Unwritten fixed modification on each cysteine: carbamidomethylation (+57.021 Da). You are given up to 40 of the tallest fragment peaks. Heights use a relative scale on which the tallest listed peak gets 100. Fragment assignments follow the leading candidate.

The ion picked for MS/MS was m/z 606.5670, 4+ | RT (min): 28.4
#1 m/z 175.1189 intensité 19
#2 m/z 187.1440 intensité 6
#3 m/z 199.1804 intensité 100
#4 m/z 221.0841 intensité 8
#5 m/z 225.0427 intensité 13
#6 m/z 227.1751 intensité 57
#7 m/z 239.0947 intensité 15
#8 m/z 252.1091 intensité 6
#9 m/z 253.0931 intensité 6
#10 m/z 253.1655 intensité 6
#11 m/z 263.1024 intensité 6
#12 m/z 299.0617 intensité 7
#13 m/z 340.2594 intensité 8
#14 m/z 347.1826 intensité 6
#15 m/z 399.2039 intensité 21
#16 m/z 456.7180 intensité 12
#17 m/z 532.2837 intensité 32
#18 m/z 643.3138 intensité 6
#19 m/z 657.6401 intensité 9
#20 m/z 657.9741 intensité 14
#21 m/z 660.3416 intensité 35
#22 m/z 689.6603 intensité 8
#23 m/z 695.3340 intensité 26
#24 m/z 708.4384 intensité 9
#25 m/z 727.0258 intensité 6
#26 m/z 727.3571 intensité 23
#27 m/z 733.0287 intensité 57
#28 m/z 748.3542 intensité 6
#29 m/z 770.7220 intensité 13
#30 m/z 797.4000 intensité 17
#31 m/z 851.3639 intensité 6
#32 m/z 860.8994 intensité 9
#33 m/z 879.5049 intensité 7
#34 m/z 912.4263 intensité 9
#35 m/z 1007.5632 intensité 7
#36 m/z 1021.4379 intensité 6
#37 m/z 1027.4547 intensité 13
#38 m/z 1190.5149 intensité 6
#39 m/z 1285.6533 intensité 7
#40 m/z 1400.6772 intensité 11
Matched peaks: y1 +R (175.1189), y5 (532.2837), y6 +Q (660.3416), y7 +H (797.4000), y7 2+ (399.2039), y8 +D (912.4263), y8 2+ (456.7180), y9 +D (1027.4547), y10 +Y (1190.5149), y15 2+ (851.3639), y17 3+ +LR (657.6401), y18 3+ +L (695.3340), y19 3+ +I (733.0287), y20 3+ +L (770.7220), b2 +IL (227.1751), b3 +I (340.2594), y6-NH3 (643.3138), a2 (199.1804), int(DH) (253.0931), y17 3+ isotope (657.9741)
Candidate: ILILLRPDGNQYDDHQSNGVR (very strong)
PTMs: none
Molecular formula: C104H167N33O34
Calculated monoisotopic mass: 2422.2353 Da
Precursor mass error: +1.5 ppm
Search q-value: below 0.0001
Source protein: Extracellular protein (VSAL_II0252, B6EQM9)
Stretches of unproven order: L5-R6, P7-Q11, S17-V20

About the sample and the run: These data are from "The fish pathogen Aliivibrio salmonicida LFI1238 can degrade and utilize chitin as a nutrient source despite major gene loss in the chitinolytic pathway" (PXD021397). Derived from Aliivibrio salmonicida LFI1238. Sample details: strain: LFI1238; medium: minimal medium with 1% beta-chitin as sole carbon source; time: mid-exponential phase. For digestion, trypsin was used. Fragmentation by HCD; spectra measured on Q Exactive.